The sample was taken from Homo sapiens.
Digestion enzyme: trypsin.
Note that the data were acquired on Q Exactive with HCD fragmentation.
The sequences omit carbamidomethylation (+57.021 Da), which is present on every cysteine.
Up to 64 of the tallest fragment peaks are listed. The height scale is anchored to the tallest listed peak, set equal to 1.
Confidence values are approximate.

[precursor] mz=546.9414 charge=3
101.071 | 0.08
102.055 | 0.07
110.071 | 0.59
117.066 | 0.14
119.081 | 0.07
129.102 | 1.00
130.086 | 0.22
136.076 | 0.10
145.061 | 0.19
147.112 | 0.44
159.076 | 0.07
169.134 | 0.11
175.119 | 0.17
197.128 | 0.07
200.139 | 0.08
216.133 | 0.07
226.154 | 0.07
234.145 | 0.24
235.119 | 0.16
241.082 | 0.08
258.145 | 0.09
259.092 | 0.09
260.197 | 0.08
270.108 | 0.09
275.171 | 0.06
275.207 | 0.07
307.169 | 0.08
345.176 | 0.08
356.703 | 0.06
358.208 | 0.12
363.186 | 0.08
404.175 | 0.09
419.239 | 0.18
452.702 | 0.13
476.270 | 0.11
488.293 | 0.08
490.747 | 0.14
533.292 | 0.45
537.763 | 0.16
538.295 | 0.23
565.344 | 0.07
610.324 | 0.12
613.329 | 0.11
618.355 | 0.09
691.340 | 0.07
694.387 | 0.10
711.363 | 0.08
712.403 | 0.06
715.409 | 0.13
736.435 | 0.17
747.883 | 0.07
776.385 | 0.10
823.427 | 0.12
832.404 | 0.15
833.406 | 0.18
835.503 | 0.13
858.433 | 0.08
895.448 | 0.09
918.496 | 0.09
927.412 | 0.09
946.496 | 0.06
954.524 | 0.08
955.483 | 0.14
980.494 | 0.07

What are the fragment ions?
147.112 [y1 +K]; 234.145 [y2 +S]; 363.186 [y3 +E]; 476.270 [y4 +I]; 613.329 [y5 +H]; 307.169 [y5^2]; 712.403 [y6 +V]; 356.703 [y6^2]; 954.524 [y8 +LE]; 610.324 [y10^2 +HQ]; 747.883 [y13^2 +SST]; 776.385 [y14^2 +G]; 145.061 [b2 +SG]; 927.412 [b9]; 129.102 [y1-H2O]; 130.086 [y1-NH3]; 216.133 [y2-H2O]; 345.176 [y3-H2O]; 694.387 [y6-H2O]; 823.427 [y7-H2O]; 117.066 [a2]; 101.071 [imm(Q)]; 102.055 [imm(E)]; 110.071 [imm(H)]

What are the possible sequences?
SGSSTHQLEVHIESK
Confidence: 99%
Also possible: n/a

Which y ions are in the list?
y1, y2, y3, y4, y5, y6, y8, y10, y13 and y14.

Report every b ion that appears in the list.
b2 and b9.